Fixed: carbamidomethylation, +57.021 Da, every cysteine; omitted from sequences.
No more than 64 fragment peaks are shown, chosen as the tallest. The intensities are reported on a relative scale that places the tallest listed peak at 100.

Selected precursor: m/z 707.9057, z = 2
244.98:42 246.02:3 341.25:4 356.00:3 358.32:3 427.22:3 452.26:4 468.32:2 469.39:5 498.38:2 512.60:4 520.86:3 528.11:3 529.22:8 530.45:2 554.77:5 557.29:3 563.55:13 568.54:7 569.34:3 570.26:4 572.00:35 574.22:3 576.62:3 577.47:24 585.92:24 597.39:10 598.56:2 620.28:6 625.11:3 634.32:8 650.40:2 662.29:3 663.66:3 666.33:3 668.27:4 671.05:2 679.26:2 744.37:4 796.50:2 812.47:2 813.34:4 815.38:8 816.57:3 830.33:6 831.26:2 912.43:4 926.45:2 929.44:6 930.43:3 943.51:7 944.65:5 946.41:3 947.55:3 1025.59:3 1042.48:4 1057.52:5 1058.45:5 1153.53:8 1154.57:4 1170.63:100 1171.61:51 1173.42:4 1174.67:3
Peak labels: y2 244.98 | b3 341.25 | b4-NH3 452.26 | b4 469.39 | b10²⁺ 585.92 | b5 597.39 | b5 isotope 598.56 | b11²⁺ 634.32 | b6 744.37 | b7 815.38 | b7 isotope 816.57 | b8-NH3 926.45 | y8-NH3 929.44 | y8-NH3 isotope 930.43 | b8 943.51 | b8 isotope 944.65 | y8 946.41 | b9 1057.52 | b10-NH3 1153.53 | b10-NH3 isotope 1154.57 | b10 1170.63 | b10 isotope 1171.61
Interpretation: KIVQKFAQNIPE, probability 0.99
PTMs: none | Molecular formula: C65H107N17O18 | Theoretical neutral mass: 1413.7980 Da | Share of listed intensity explained: 60% | Bonds covered: 9 of 11 | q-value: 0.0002 | Protein: Homoaconitase, mitochondrial (lys2, Q9UT74) | Taxon: Schizosaccharomyces pombe | Observed mass: 1413.797 Da

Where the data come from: Derived from Schizosaccharomyces pombe OY26. Proteolysis was carried out with Glu-C. The fragmentation method was CID, and the measurements were made on LTQ Orbitrap Elite. Fragments were measured at unit resolution, so match them within 0.5 m/z.